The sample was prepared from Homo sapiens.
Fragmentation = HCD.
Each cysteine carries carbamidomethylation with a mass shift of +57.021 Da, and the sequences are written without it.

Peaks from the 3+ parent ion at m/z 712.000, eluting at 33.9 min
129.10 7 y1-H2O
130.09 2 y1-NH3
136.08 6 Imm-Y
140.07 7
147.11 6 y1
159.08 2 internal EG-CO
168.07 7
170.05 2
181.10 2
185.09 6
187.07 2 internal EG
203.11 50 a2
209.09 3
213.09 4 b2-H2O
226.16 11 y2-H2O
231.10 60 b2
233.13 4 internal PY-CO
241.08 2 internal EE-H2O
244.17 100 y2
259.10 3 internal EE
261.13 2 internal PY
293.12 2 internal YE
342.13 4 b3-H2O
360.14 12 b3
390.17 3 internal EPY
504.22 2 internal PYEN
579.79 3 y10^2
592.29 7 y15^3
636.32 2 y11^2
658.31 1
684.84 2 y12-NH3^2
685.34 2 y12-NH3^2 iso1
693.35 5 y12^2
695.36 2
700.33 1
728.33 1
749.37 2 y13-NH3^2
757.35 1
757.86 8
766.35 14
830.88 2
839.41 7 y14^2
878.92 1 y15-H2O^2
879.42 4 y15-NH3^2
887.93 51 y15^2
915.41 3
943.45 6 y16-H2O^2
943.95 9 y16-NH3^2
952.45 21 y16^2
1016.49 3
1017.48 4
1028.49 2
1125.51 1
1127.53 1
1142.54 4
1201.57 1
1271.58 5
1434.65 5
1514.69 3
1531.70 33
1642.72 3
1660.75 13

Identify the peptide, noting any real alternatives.
TEEPYENIRNEGQNTDPK, probability 0.99